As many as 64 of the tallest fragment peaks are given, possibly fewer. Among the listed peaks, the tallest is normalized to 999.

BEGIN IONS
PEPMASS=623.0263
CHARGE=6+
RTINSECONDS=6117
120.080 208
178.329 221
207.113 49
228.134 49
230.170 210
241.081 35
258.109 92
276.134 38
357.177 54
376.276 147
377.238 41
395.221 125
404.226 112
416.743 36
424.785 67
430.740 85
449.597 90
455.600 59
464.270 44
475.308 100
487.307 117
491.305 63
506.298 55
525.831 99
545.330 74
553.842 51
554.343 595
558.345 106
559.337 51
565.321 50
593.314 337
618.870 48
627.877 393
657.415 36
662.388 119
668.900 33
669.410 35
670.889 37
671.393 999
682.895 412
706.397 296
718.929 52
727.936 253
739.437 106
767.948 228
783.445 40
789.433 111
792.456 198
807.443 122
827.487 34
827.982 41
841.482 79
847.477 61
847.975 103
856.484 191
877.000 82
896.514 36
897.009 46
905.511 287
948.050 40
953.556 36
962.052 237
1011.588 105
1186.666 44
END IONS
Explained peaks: 376.276 (y1 +K[+229.1629]), 491.305 (y2 +D), 424.785 (y3++ +K[+229.1629]), 475.308 (y4++ +T), 525.831 (y5++ +T), 554.343 (y6++ +G), 627.877 (y7++ +F), 671.393 (y8++ +S), 727.936 (y9++ +I), 792.456 (y10++ +E), 856.484 (y11++ +Q), 377.238 (b1 +[+229.1629]-F), 464.270 (b2 +S), 593.314 (b3 +E), 706.397 (b4 +L), 807.443 (b5 +T), 682.895 (b8++ +AEK[+229.1629]), 739.437 (b9++ +L), 767.948 (b10++ +G), 841.482 (b11++ +F), 877.000 (b12++ +A), 905.511 (b13++ +G), 962.052 (b14++ +L), 1011.588 (b15++ +V), 618.870 (y7-H2O++), 662.388 (y8-H2O++), 718.929 (y9-H2O++), 783.445 (y10-H2O++), 847.477 (y11-H2O++), 847.975 (y11-NH3++), 789.433 (b5-H2O), 896.514 (b13-H2O++), 565.321 (a3), 228.134 (VQ internal), 258.109 (QE internal), 276.134 (GFA internal), 357.177 (VQE internal), 487.307 (EK[+229.1629] internal), 558.345 (AEK[+229.1629] internal), 657.415 (EK[+229.1629]LG internal), 120.080 (F immonium), 230.170 (tag ion), 897.009 (b13-H2O++ iso1)
Match: [+229.1629]-FSELTAEK[+229.1629]LGFAGLVQEISFGTTK[+229.1629]DK[+229.1629]
Confidence in the match: 0.99
Mass error: -0.5 ppm | Bonds covered: 23 of 25 | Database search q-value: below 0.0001 | Species: Homo sapiens | Precursor neutral mass: 3732.114 Da | Order not shown by the fragments: A6-K8

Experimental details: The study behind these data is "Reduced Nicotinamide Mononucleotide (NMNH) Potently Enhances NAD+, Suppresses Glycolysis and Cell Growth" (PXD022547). Origin (species): Homo sapiens. Experimental condition: material: cultured cells. Peptides were produced with trypsin as the protease. Fragmentation was carried out by HCD, with Orbitrap Fusion Lumos as the instrument.